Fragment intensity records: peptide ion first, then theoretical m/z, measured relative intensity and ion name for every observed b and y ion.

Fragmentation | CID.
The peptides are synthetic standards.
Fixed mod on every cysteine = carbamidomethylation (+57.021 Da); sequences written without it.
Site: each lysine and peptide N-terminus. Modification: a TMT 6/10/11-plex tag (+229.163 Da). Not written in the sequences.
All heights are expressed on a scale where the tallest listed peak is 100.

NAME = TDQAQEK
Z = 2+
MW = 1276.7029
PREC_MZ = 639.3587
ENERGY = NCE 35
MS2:
m/z 331.218 (9) "b1"; m/z 352.711 (1) "y4²⁺"; m/z 376.276 (34) "y1"; m/z 416.740 (1) "y5²⁺"; m/z 446.245 (100) "b2"; m/z 505.318 (18) "y2"; m/z 574.303 (25) "b3"; m/z 633.377 (6) "y3"; m/z 645.341 (5) "b4"; m/z 704.414 (20) "y4";
m/z 773.399 (15) "b5"; m/z 832.473 (63) "y5"; m/z 902.442 (22) "b6"; m/z 947.500 (17) "y6"
//

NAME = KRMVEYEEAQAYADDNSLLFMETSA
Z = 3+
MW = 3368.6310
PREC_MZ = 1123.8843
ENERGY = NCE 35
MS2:
m/z 437.788 (1) "b3²⁺"; m/z 487.323 (1) "b4²⁺"; m/z 538.218 (4) "y5"; m/z 551.844 (5) "b5²⁺"; m/z 587.428 (2) "b1"; m/z 633.376 (1) "b6²⁺"; m/z 685.286 (4) "y6"; m/z 697.897 (8) "b7²⁺"; m/z 743.529 (2) "b2"; m/z 762.418 (20) "b8²⁺";
m/z 798.370 (13) "y7"; m/z 861.966 (42) "b10²⁺"; m/z 874.570 (6) "b3"; m/z 897.485 (52) "b11²⁺"; m/z 911.454 (6) "y8"; m/z 973.638 (6) "b4"; m/z 979.016 (67) "b12²⁺"; m/z 998.486 (4) "y9"; m/z 1014.535 (36) "b13²⁺"; m/z 1072.048 (53) "b14²⁺";
m/z 1102.681 (9) "b5"; m/z 1112.529 (3) "y10"; m/z 1129.562 (17) "b15²⁺"; m/z 1186.583 (16) "b16²⁺"; m/z 1227.556 (2) "y11"; m/z 1230.099 (16) "b17²⁺"; m/z 1286.641 (55) "b18²⁺"; m/z 1343.183 (100) "b19²⁺"; m/z 1394.787 (4) "b7"; m/z 1413.620 (4) "y13";
m/z 1416.718 (57) "b20²⁺"; m/z 1482.238 (26) "b21²⁺"; m/z 1523.829 (2) "b8"; m/z 1546.759 (30) "b22²⁺"; m/z 1576.684 (5) "y14"; m/z 1647.721 (2) "y15"; m/z 1793.962 (1) "b11"
//

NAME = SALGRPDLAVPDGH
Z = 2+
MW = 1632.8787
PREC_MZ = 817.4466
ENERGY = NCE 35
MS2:
m/z 317.202 (2) "b1"; m/z 328.125 (1) "y3"; m/z 388.239 (2) "b2"; m/z 425.178 (35) "y4"; m/z 463.766 (10) "b7²⁺"; m/z 501.323 (2) "b3"; m/z 520.309 (2) "b8²⁺"; m/z 524.246 (4) "y5"; m/z 555.827 (5) "b9²⁺"; m/z 558.345 (1) "b4";
m/z 595.283 (3) "y6"; m/z 605.361 (22) "b10²⁺"; m/z 653.888 (3) "b11²⁺"; m/z 708.367 (17) "y7"; m/z 711.401 (100) "b12²⁺"; m/z 714.446 (7) "b5"; m/z 739.912 (13) "b13²⁺"; m/z 920.447 (3) "y9"; m/z 926.526 (25) "b7"; m/z 1039.610 (4) "b8";
m/z 1110.647 (9) "b9"; m/z 1133.570 (4) "y11"; m/z 1209.715 (68) "b10"; m/z 1246.654 (2) "y12"; m/z 1317.691 (2) "y13"; m/z 1421.795 (6) "b12"; m/z 1478.816 (8) "b13"
//

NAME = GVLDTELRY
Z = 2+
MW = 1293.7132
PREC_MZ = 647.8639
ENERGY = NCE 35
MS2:
m/z 287.192 (4) "b1"; m/z 338.182 (2) "y2"; m/z 386.260 (6) "b2"; m/z 451.266 (70) "y3"; m/z 499.344 (7) "b3"; m/z 557.327 (37) "b8²⁺"; m/z 580.309 (1) "y4"; m/z 614.371 (100) "b4"; m/z 681.357 (74) "y5"; m/z 715.419 (6) "b5";
m/z 796.384 (5) "y6"; m/z 844.461 (72) "b6"; m/z 909.468 (8) "y7"; m/z 957.545 (8) "b7"; m/z 1008.536 (2) "y8"
//

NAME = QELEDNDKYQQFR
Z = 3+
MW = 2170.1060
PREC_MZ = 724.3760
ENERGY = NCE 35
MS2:
m/z 322.187 (1) "y2"; m/z 358.229 (5) "b1"; m/z 450.246 (2) "y3"; m/z 487.271 (12) "b2"; m/z 549.817 (68) "y6²⁺"; m/z 578.305 (2) "y4"; m/z 600.355 (6) "b3"; m/z 607.330 (3) "y7²⁺"; m/z 664.351 (100) "y8²⁺"; m/z 715.880 (11) "b8²⁺";
m/z 729.398 (5) "b4"; m/z 741.368 (3) "y5"; m/z 786.386 (3) "y10²⁺"; m/z 797.412 (10) "b9²⁺"; m/z 842.928 (10) "y11²⁺"; m/z 844.425 (40) "b5"; m/z 861.441 (15) "b10²⁺"; m/z 907.450 (12) "y12²⁺"; m/z 925.470 (16) "b11²⁺"; m/z 958.468 (2) "b6";
m/z 999.004 (16) "b12²⁺"; m/z 1073.495 (27) "b7"; m/z 1098.626 (2) "y6"
//

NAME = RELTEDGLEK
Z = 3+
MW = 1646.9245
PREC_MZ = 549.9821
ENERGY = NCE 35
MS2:
m/z 258.161 (2) "b2²⁺"; m/z 365.226 (1) "b4²⁺"; m/z 376.276 (10) "y1"; m/z 429.748 (10) "b5²⁺"; m/z 487.261 (100) "b6²⁺"; m/z 505.318 (17) "y2"; m/z 515.314 (7) "b2"; m/z 572.314 (8) "b8²⁺"; m/z 618.402 (3) "y3"; m/z 636.835 (9) "b9²⁺";
m/z 675.424 (33) "y4"; m/z 790.451 (4) "y5"; m/z 973.515 (2) "b6"; m/z 1030.537 (1) "b7"
//

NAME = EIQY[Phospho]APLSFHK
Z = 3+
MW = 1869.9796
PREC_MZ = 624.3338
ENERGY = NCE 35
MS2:
m/z 257.171 (61) "y2²⁺"; m/z 330.705 (29) "y3²⁺"; m/z 359.213 (10) "b1"; m/z 374.221 (100) "y4²⁺"; m/z 376.276 (91) "y1"; m/z 430.763 (5) "y5²⁺"; m/z 472.297 (11) "b2"; m/z 479.290 (55) "y6²⁺"; m/z 513.335 (71) "y2"; m/z 514.808 (30) "y7²⁺";
m/z 600.355 (31) "b3"; m/z 636.323 (4) "y8²⁺"; m/z 660.403 (22) "y3"; m/z 700.352 (3) "y9²⁺"; m/z 747.435 (38) "y4"; m/z 748.363 (35) "b10²⁺"; m/z 756.894 (20) "y10²⁺"; m/z 843.385 (22) "b4"; m/z 860.519 (7) "y5"; m/z 914.422 (84) "b5";
m/z 957.572 (13) "y6"; m/z 1011.475 (2) "b6"; m/z 1028.609 (3) "y7"; m/z 1124.559 (53) "b7"; m/z 1211.591 (2) "b8"; m/z 1358.660 (2) "b9"
//